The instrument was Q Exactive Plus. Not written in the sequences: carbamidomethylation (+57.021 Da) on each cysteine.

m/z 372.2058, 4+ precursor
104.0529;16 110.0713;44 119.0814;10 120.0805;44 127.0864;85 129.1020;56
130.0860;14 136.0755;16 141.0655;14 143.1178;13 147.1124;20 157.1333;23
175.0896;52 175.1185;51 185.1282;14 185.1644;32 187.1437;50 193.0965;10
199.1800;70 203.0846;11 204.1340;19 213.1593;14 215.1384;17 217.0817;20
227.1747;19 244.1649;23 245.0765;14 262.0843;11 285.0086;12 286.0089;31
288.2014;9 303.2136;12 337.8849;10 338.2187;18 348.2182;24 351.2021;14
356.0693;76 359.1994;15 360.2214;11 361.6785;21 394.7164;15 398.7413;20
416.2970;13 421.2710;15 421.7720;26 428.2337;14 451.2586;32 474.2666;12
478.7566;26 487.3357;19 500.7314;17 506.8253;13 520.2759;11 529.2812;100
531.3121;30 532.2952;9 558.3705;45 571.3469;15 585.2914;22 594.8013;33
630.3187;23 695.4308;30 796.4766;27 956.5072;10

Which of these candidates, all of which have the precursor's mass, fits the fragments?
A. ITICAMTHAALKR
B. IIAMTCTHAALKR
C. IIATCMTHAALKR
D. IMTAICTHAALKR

IIAMTCTHAALKR, labeled B.

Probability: 0.99
Fragment matches: 104.0529 M immonium | 110.0713 H immonium | 175.1185 y1 | 199.1800 a2 | 227.1747 b2 | 303.2136 y2 | 348.2182 y6++ | 398.7413 y7++ | 416.2970 y3 | 478.7566 y8++ | 487.3357 y4 | 520.2759 y9-H2O++ | 529.2812 y9++ | 558.3705 y5 | 594.8013 y10++ | 630.3187 y11++ | 695.4308 y6 | 796.4766 y7 | 956.5072 y8